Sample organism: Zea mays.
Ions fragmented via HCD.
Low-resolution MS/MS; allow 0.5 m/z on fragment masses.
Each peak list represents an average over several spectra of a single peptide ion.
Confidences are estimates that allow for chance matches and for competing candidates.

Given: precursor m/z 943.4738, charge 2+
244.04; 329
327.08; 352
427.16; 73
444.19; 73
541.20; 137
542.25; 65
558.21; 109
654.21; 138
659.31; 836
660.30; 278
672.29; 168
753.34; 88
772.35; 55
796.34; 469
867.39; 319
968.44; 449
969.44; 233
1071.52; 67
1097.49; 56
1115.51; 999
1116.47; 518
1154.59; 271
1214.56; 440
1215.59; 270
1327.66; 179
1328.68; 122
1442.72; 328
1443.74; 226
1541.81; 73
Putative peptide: N(+0.98)QTVDLVFTAHPTQSAR
ID confidence: 0.60
Other contenders: NQ(+0.98)TVDLVFTAHPTQSAR [0.40]
Protein: Phosphoenolpyruvate carboxylase 1 (PEP1, P04711)
Residues: 167-183
Organism: Zea mays
Labelled peaks (best match): 1115.51 -> y10, 659.31 -> y6, 1116.47 -> y10 isotope, 796.34 -> y7, 968.44 -> y9, 1214.56 -> y11, 327.08 -> b3-H2O, 244.04 -> b2, 1442.72 -> y13, 867.39 -> y8, 660.30 -> y6 isotope, 1215.59 -> y11 isotope, 969.44 -> y9 isotope, 1443.74 -> y13 isotope, 1327.66 -> y12, 672.29 -> b6, 654.21 -> b6-H2O, 541.20 -> b5-H2O, 1328.68 -> y12 isotope, 558.21 -> y10^2, 753.34 -> b7-H2O, 1541.81 -> y14, 427.16 -> b4-NH3, 1097.49 -> y10-H2O